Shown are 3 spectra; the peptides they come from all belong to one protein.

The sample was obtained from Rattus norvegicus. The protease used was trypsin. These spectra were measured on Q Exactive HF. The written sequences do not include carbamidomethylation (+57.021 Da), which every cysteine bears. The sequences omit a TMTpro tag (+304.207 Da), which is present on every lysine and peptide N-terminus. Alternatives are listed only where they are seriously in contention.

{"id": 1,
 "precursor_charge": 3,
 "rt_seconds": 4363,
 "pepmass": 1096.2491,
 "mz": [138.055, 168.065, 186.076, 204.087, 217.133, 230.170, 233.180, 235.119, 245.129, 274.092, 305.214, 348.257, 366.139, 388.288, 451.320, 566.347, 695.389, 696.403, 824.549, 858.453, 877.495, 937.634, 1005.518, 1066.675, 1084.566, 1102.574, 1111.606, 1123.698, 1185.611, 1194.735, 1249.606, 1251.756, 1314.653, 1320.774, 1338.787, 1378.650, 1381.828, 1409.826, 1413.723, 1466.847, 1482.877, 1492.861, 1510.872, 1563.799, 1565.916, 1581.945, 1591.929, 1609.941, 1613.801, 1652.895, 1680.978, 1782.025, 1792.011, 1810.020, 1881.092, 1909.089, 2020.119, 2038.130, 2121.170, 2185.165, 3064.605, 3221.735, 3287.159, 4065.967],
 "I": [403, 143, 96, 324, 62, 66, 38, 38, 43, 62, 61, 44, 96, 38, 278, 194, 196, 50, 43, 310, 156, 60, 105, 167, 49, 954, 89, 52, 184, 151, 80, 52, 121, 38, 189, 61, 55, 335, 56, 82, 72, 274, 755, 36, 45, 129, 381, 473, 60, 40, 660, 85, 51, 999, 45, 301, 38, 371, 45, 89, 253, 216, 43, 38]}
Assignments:
451.320	y1 +K
566.347	y2 +D
695.389	y3 +E
858.453	y4 +Y
1005.518	y5 +F
1102.574	y6 +P
1249.606	y7 +M[+15.9949]
1378.650	y8 +E
824.549	b2 +SK
937.634	b3 +L
1066.675	b4 +E
1123.698	b5 +G
1194.735	b6 +A
1251.756	b7 +G
1338.787	b8 +S
1409.826	b9 +A
1510.872	b10 +T
1609.941	b11 +V
1680.978	b12 +A
1810.020	b13 +E
1909.089	b14 +V
2038.130	b15 +E
2185.165	b16 +M[+15.9949]
1084.566	y6-H2O
1185.611	y7-CH4SO
1314.653	y8-CH4SO
1413.723	y9-CH4SO
1613.801	y11-CH4SO
1320.774	b8-H2O
1492.861	b10-H2O
1591.929	b11-H2O
1792.011	b13-H2O
2020.119	b15-H2O
2121.170	b16-CH4SO
1381.828	a9
1482.877	a10
1581.945	a11
1782.025	a13
1881.092	a14
217.133	PF-CO internal
245.129	PF internal
305.214	tag ion
Proposed peptide: SKLEGAGSATVAEVEM[+15.9949]PFYEDK
Assignment confidence: 99%

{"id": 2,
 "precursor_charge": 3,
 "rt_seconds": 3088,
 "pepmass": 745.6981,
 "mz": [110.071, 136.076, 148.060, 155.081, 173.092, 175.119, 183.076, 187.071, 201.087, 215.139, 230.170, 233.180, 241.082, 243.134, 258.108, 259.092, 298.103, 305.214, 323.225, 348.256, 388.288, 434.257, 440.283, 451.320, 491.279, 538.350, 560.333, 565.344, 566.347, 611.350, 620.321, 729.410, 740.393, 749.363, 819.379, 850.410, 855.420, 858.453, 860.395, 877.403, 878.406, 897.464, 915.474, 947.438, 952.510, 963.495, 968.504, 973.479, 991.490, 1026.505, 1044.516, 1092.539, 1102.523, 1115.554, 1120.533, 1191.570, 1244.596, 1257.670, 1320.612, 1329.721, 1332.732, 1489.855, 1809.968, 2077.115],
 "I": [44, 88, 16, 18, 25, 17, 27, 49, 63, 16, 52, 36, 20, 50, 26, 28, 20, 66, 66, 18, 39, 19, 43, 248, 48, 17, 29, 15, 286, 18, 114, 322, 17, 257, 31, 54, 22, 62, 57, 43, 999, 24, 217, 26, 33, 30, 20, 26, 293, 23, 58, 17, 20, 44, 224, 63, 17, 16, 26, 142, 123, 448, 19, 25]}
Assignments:
451.320	y1 +K
566.347	y2 +D
729.410	y3 +Y
858.453	y4 +E
915.474	y5 +G
1044.516	y6 +E
1115.554	y7 +A
1244.596	y8 +E
491.279	b2 +GE
620.321	b3 +E
749.363	b4 +E
878.406	b5 +E
991.490	b6 +I
1120.533	b7 +E
1191.570	b8 +A
1320.612	b9 +E
897.464	y5-H2O
1026.505	y6-H2O
860.395	b5-H2O
973.479	b6-H2O
1102.523	b7-H2O
850.410	a5
963.495	a6
1092.539	a7
173.092	EA-CO internal
183.076	EA-H2O internal
187.071	EG internal
201.087	EA internal
215.139	EI-CO internal
241.082	EE-H2O internal
243.134	EI internal
258.108	AEG internal
259.092	EE internal
136.076	imm(Y)
305.214	tag ion
Proposed peptide: GEEEEIEAEGEYDK
Assignment confidence: 98%

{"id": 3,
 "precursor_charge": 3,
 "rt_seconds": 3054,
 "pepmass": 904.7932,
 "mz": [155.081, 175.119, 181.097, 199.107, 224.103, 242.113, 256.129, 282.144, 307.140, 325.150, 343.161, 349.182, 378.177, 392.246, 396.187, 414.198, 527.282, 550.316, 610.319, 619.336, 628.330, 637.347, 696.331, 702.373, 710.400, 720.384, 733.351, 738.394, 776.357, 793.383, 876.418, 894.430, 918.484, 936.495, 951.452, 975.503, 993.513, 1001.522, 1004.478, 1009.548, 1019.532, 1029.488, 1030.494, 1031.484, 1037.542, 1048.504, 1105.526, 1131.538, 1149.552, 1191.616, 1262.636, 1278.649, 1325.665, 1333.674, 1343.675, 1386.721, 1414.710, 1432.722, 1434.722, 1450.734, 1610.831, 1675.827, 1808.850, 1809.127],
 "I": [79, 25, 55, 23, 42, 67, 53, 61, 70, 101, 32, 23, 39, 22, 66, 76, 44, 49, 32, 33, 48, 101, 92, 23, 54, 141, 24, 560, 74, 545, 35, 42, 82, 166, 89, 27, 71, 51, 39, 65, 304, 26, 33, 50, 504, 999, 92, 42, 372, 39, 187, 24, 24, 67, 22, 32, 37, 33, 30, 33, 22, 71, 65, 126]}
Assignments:
175.119	y1 +R
349.182	y3 +SS
696.331	y6 +PSY
793.383	y7 +P
894.430	y8 +T
951.452	y9 +G
1048.504	y10 +P
1149.552	y11 +T
1262.636	y12 +I
1333.674	y13 +A
1434.722	y14 +T
1675.827	y17 +PGS
392.246	b1 +S
550.316	b3 +GT
637.347	b4 +S
738.394	b5 +T
936.495	b7 +PT
1037.542	b8 +T
1191.616	b10 +PG
1278.649	b11 +S
1450.734	b13 +TA
776.357	y7-NH3
876.418	y8-H2O
1030.494	y10-H2O
1031.484	y10-NH3
1131.538	y11-H2O
619.336	b4-H2O
720.384	b5-H2O
918.484	b7-H2O
1019.532	b8-H2O
1432.722	b13-H2O
710.400	a5
1009.548	a8
155.081	PG internal
181.097	TP-H2O internal
199.107	TP internal
224.103	PGS-H2O internal
242.113	PGS internal
256.129	TPG internal
282.144	PPS internal
343.161	TPGS internal
414.198	PGSTA internal
527.282	PGSTAI internal
Proposed peptide: SGTSTPTTPGSTAITPGTPPSYSSR
Assignment confidence: 99%

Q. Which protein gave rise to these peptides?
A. Microtubule-associated protein 2 (Map2, P15146).